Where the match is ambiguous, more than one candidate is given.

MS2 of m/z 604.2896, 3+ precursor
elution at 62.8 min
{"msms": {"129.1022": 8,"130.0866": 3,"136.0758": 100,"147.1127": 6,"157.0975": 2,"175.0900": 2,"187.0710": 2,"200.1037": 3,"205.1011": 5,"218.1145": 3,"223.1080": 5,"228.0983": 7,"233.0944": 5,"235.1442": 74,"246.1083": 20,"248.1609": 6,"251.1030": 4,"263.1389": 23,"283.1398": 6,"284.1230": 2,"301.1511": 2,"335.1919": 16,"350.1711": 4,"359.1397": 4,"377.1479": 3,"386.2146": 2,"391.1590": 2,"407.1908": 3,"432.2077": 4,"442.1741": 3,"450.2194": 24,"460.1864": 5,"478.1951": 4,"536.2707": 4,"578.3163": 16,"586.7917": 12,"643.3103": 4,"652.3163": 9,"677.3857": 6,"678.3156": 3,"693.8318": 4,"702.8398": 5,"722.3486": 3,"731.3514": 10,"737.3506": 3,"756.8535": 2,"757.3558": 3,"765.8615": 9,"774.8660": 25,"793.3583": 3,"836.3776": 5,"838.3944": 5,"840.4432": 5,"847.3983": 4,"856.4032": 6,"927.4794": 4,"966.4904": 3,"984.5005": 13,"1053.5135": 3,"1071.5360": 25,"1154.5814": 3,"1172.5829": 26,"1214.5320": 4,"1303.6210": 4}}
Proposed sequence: VYSGTMTSGSYVKN(deam)STK (prob. 99%)
Precursor error: +0.8 ppm | Measured neutral mass: 1809.847 Da | Stretches of unproven order: none
Annotated peaks: 147.1127 is y1 +K; 248.1609 is y2 +T; 335.1919 is y3 +S; 450.2194 is y4 +N(deam); 578.3163 is y5 +K; 677.3857 is y6 +V; 840.4432 is y7 +Y; 927.4794 is y8 +S; 984.5005 is y9 +G; 1071.5360 is y10 +S; 536.2707 is y10++; 1172.5829 is y11 +T; 586.7917 is y11++; 1303.6210 is y12 +M; 652.3163 is y12++; 702.8398 is y13++ +T; 731.3514 is y14++ +G; 774.8660 is y15++ +S; 856.4032 is y16++ +Y; 263.1389 is b2 +VY; 350.1711 is b3 +S; 407.1908 is b4 +G; 129.1022 is y1-H2O; 130.0866 is y1-NH3; 432.2077 is y4-H2O; 966.4904 is y9-H2O; 1053.5135 is y10-H2O; 1154.5814 is y11-H2O; 643.3103 is y12-H2O++; 693.8318 is y13-H2O++; 722.3486 is y14-H2O++; 765.8615 is y15-H2O++; 847.3983 is y16-H2O++; 235.1442 is a2; 205.1011 is int TM-CO; 223.1080 is int YS-CO; 228.0983 is int SGT-H2O; 233.0944 is int TM; 246.1083 is int SGT; 251.1030 is int YS; 377.1479 is int SGTM; 136.0758 is immonium Y

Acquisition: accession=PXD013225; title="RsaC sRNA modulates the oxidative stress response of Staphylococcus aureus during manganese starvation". Species sampled: Staphylococcus aureus. Conditions of this sample: material: cytoplasmic proteins; method: label-free nanoLC-MS/MS. Cleavage enzyme: trypsin.